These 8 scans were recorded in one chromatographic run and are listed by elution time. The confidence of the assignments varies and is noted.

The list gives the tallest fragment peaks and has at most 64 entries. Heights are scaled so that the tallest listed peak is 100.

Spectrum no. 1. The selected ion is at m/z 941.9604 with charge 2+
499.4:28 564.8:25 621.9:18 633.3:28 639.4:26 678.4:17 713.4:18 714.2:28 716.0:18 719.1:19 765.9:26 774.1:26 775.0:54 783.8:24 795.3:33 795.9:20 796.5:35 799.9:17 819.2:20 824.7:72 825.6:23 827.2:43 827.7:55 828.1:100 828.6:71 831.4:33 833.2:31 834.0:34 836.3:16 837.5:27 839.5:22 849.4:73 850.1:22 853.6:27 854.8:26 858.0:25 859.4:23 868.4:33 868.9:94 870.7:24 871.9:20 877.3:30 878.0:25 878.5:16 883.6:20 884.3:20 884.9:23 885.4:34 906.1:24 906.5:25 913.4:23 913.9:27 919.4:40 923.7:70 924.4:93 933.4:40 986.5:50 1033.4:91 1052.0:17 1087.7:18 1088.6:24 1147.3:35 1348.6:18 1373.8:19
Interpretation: RSHEEGVTHPSSSSSVAK via the M+1 peak [weak]
Peak assignments:
mz,ion
639.4,b5
795.3,b7
849.4,y9
868.4,b17(2+) or a8
986.5,y10
1033.4,b9
1087.7,y11

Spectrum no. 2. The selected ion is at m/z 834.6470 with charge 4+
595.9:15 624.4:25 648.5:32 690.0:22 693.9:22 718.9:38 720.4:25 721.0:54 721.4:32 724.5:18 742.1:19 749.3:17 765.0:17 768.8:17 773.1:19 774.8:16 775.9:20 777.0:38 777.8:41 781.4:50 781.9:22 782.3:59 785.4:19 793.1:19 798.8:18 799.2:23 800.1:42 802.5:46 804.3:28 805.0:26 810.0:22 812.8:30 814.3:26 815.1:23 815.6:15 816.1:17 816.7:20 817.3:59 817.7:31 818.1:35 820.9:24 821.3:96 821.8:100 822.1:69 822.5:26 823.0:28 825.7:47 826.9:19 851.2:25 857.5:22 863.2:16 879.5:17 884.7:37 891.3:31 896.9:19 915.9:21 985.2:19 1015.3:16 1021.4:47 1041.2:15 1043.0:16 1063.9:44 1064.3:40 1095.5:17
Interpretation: QHQQQLTGQMLQSHAPNNQNGSASTGSSAAQK via the M+1 peak [weak]
Peak assignments:
mz,ion
648.5,y7
749.3,y8
810.0,y17(2+)
1021.4,y21(2+) or b18(2+)

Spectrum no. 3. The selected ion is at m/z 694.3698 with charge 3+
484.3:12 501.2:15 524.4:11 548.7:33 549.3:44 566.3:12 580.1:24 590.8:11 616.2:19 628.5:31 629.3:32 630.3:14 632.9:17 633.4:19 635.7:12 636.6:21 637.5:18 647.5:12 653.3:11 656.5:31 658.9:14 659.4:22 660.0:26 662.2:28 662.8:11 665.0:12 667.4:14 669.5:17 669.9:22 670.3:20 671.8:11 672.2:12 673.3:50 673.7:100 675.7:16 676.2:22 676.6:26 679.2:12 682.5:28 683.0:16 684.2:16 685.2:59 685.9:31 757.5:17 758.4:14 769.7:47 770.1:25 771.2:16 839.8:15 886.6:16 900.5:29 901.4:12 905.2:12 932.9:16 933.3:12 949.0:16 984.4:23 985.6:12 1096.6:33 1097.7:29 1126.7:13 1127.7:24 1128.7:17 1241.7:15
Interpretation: LAAFHSQTQPVIDYYAKK via the M+1 peak [weak]
Peak assignments:
mz,ion
548.7,y9(2+)
590.8,b11(2+)
647.5,b12(2+)
656.5,y17(3+)
672.2,y5
900.5,y7
901.4,y7 isotope
984.4,b9 or y17(2+)
1096.6,y9
1097.7,y9 isotope

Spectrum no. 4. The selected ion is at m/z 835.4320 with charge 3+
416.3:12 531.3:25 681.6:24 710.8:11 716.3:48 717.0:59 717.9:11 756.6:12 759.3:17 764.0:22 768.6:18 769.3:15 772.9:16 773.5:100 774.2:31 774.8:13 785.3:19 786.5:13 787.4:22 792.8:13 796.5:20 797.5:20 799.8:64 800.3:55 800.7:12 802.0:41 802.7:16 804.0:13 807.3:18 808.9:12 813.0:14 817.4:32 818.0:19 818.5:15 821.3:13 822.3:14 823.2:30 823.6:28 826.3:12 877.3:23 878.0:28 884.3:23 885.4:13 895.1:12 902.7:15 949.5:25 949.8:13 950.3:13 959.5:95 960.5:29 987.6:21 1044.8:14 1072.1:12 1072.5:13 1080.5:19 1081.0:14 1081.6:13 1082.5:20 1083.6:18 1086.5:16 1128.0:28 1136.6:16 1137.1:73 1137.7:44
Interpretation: RVQ[Deamidated]LAETYLSQAALGDANADAIGR [weak]; else RVQLAETYLSQ[Deamidated]AALGDANADAIGR [very weak]
Positional isomers that this scan does not fully resolve.
Peak assignments (first sequence):
mz,ion
416.3,y4
531.3,y5
681.6,b12(2+)
716.3,y7
717.0,b13(2+)
773.5,b14(2+)
787.4,y8
802.0,b15(2+)
895.1,b17(2+) or y18-H2O(2+)
959.5,y10
960.5,y10 isotope
987.6,b19(2+)
1072.5,y11
1080.5,b21(2+)
1137.1,b22(2+)

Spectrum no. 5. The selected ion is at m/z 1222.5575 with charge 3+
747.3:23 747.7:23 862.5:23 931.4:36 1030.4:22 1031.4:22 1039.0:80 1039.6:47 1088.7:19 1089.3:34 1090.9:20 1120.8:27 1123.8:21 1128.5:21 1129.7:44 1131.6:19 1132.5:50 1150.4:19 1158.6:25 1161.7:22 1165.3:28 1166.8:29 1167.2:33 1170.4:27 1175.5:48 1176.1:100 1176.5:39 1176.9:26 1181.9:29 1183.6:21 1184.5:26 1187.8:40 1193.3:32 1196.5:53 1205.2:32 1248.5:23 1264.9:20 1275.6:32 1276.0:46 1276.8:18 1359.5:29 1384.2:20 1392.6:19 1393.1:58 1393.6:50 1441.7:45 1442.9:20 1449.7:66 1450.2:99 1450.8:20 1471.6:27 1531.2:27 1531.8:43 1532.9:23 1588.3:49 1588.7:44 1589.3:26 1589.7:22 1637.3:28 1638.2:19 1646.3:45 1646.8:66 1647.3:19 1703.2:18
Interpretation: SSSIDNYNSFSISSVSENREETPNGTDPFLKEN via the M+1 peak [weak]; else SSSIDNYNSFSISSVSENREETPN[Deamidated]GTDPFLKEN [very weak]
The extra dalton could be deamidation or an isotope peak.
Peak assignments (first sequence):
mz,ion
747.3,y6
862.5,y7
931.4,y16(2+)
1039.0,y18(2+)
1088.7,y19(2+)
1132.5,y20(2+)
1167.2,b21(2+)
1175.5,y21(2+)
1184.5,b11-H2O
1193.3,y32(3+)
1276.0,y23(2+)
1392.6,y25(2+)
1449.7,y26(2+)
1471.6,b14-H2O
1531.2,y27(2+)
1588.3,y28(2+)
1588.7,b15

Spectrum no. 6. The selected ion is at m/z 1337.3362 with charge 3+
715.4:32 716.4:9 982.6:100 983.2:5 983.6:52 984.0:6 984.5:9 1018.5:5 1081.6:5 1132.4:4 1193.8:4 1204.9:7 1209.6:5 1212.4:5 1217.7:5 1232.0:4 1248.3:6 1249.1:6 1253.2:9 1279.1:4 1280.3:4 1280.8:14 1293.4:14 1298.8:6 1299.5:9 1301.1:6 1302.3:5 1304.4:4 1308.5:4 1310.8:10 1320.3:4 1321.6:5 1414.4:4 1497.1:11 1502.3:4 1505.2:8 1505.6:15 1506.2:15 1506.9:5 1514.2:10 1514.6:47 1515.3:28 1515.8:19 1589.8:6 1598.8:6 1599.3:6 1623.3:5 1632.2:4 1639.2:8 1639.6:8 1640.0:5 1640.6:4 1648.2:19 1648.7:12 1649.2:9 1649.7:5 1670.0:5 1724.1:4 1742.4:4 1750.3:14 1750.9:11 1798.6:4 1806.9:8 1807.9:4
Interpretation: ANVILPASAFTEKEGTYEN[Deamidated]TEGFTQQTVPAVPTVGDAR [weak]; else ANVILPASAFTEKEGTYENTEGFTQ[Deamidated]QTVPAVPTVGDAR [very weak]; else ANVILPASAFTEKEGTYENTEGFTQQTVPAVPTVGDAR via the M+1 peak [very weak]; else ANVILPASAFTEKEGTYENTEGFTQQ[Deamidated]TVPAVPTVGDAR [very weak]
The extra dalton could be deamidation or an isotope peak.
Peak assignments (first sequence):
mz,ion
715.4,y7
716.4,y7 isotope
982.6,y10
1081.6,y11
1310.8,y13
1505.6,b28-H2O(2+) or y28-NH3(2+)
1514.2,y28(2+)
1514.6,b28(2+)
1598.8,b30(2+)
1639.6,b31-H2O(2+)
1648.2,b31(2+)
1750.3,y33(2+)
1806.9,y34(2+)

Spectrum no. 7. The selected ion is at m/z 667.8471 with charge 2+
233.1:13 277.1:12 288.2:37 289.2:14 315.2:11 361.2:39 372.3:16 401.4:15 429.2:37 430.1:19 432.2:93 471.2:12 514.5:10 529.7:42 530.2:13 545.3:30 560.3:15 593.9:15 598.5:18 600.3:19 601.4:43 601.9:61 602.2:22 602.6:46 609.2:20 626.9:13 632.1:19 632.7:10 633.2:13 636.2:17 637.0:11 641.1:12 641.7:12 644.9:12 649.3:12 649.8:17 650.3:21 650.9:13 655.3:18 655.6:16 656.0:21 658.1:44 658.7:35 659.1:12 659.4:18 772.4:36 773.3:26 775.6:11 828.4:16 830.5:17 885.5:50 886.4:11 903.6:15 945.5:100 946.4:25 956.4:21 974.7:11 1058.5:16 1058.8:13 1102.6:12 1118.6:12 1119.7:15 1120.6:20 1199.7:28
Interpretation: EFLN[Deamidated]GDLIAKDV [very strong]
Peak assignments:
mz,ion
233.1,y2
277.1,b2
361.2,y3
372.3,b3-H2O
432.2,y4
529.7,y10(2+)
545.3,y5
649.3,a6
658.7,precursor-H2O(2+)
772.4,b7-H2O
830.5,y8
885.5,b8-H2O
903.6,b8
945.5,y9
946.4,y9 isotope
956.4,b9-H2O
1058.5,y10
1102.6,b10

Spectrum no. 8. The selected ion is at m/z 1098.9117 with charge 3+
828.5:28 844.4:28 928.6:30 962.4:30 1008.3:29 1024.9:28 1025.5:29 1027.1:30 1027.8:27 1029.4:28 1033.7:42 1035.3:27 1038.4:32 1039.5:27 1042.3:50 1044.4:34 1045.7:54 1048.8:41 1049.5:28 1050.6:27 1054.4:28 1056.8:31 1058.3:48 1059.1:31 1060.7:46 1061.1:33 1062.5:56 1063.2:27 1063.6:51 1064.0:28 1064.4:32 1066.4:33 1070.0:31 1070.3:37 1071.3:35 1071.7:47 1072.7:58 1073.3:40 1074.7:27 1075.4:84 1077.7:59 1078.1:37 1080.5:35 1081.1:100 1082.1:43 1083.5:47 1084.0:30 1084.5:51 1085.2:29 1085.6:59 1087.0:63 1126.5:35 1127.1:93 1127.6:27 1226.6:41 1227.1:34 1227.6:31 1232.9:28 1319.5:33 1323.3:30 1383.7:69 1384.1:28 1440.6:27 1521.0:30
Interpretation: VTTLLENATVLSQSGLDHPSPLASGGIFQNAR via the M+1 peak [moderate]
Peak assignments:
mz,ion
844.4,y8-H2O
962.4,y19(2+)
1025.5,b10-NH3
1070.3,y21(2+)
1081.1,b21(2+)
1126.5,y22(2+)
1226.6,y24(2+)
1319.5,y26(2+)
1383.7,y27(2+)
1440.6,y28(2+) or b14-NH3

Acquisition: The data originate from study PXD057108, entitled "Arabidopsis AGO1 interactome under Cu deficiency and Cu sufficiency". Organism of origin: Arabidopsis thaliana. Sample details: strain: Col-0; material: seedlings; time: 12 days growth; extract: Strep-Tactin affinity purification of TST-AGO1 complexes. Digestion enzyme: trypsin. The fragmentation method was CID, and the measurements were made on Orbitrap Fusion. Low-resolution MS/MS; allow 0.5 m/z on fragment masses.